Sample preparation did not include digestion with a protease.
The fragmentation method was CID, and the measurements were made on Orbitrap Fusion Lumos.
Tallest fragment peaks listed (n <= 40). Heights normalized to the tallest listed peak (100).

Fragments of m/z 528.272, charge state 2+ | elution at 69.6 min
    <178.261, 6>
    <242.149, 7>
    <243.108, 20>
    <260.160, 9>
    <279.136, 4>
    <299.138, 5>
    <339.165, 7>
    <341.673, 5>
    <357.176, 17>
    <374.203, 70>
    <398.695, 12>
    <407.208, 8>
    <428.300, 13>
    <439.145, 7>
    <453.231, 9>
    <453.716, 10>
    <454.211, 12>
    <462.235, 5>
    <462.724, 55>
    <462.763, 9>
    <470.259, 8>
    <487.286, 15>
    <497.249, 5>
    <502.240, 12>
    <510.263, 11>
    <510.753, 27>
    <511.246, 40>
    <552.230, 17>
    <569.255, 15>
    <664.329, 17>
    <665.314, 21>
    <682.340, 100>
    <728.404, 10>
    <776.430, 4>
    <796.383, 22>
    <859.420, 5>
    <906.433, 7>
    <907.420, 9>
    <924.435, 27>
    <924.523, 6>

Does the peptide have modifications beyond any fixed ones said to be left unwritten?
None to report.

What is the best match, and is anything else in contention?
QPDDLINQL
Chance of being right: 99%

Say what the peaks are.
682.340 = b6+ | 374.203 = y3+ | 924.435 = b8+ | 796.383 = b7+ | 665.314 = b6-NH3+ | 243.108 = int(NQ) | 552.230 = b5-NH3+ | 664.329 = b6-H2O+ | 357.176 = y3-NH3+ | 569.255 = b5+ | 487.286 = y4+ | 907.420 = b8-NH3+ | 260.160 = y2+ | 470.259 = y4-NH3+ | 439.145 = b4-NH3+ | 906.433 = b8-H2O+ | 242.149 = y2-H2O+

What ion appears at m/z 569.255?
m/z 569.255 is b5+: the first 5 residues (QPDDL), charge 1+.

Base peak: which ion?
Peak m/z 682.340 -> b6+: the first 6 residues (QPDDLI), charge 1+.